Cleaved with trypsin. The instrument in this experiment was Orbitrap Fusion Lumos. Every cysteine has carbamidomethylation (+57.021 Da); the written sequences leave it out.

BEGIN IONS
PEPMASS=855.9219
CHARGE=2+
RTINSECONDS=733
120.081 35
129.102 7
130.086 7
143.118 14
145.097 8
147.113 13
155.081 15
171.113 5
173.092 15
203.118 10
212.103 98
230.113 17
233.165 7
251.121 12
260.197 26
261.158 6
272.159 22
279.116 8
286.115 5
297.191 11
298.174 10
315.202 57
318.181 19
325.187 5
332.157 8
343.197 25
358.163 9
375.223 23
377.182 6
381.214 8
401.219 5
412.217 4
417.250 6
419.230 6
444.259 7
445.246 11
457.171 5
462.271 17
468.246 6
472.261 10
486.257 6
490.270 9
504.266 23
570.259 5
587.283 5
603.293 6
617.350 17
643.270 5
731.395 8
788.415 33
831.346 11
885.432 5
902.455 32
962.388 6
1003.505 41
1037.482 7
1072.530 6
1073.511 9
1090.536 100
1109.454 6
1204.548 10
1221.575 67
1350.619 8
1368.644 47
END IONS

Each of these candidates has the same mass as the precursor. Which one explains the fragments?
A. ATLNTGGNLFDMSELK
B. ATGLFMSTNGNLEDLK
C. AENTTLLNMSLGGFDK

B
In terms of matched b and y ions, the counts are 3 for A, 16 for B and 1 for C.

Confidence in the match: secure
Annotation:
147.113  y(1)
260.197  y(2)
375.223  y(3)
504.266  y(4)
617.350  y(5)
731.395  y(6)
788.415  y(7)
902.455  y(8)
1003.505  y(9)
1090.536  y(10)
1221.575  y(11)
1368.644  y(12)
173.092  b(2)
230.113  b(3)
343.197  b(4)
490.270  b(5)
129.102  y(1)-H2O
130.086  y(1)-NH3
486.257  y(4)-H2O
885.432  y(8)-NH3
1072.530  y(10)-H2O
1073.511  y(10)-NH3
1204.548  y(11)-NH3
155.081  b(2)-H2O
212.103  b(3)-H2O
325.187  b(4)-H2O
603.293  b(6)-H2O
145.097  a(2)
315.202  a(4)
462.271  a(5)
143.118  int(GL-CO)
171.113  int(GL)
233.165  int(LF-CO)
251.121  int(FM-CO)
261.158  int(LF)
272.159  int(TGL)
279.116  int(FM)
286.115  int(NGN)
318.181  int(GLF)
358.163  int(LED)
419.230  int(TGLF)
120.081  Imm-F